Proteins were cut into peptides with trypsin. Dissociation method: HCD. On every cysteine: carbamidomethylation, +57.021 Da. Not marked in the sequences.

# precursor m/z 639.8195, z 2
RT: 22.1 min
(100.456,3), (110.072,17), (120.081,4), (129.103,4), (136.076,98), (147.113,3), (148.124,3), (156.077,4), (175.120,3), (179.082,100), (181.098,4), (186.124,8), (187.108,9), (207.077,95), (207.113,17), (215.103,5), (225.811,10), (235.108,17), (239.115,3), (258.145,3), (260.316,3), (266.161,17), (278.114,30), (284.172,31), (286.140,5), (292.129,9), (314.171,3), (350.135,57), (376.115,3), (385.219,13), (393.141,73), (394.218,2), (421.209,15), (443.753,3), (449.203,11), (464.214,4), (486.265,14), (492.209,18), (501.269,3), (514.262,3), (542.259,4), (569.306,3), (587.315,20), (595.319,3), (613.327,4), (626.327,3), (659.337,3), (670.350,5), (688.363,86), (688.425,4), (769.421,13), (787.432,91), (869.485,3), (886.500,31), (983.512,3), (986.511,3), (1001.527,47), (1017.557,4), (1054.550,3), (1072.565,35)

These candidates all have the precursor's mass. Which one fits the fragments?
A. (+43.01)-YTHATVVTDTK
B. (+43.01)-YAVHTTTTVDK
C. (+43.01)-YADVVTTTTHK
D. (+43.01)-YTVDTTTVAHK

The answer is C. Matched b and y ions by option: 4 for A, 6 for B, 17 for C and 5 for D.

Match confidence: very likely
Assigned peaks: imm H (110.072), y1-H2O (129.103), imm Y (136.076), y1 (147.113), a1 (179.082), internal-DV-CO (187.108), b1 (207.077), internal-DV (215.103), internal-TH (239.115), y2-H2O (266.161), b2 (278.114), y2 (284.172), internal-ADV (286.140), internal-DVV (314.171), y3 (385.219), b3 (393.141), y7^2 (394.218), y8^2 (443.753), a4 (464.214), y4 (486.265), b4 (492.209), y9^2 (501.269), y5-H2O (569.306), y5 (587.315), y6-H2O (670.350), y6 (688.363), y7-H2O (769.421), y7 (787.432), y8 (886.500), y9-H2O (983.512), y9 (1001.527), y10-H2O (1054.550), y10 (1072.565)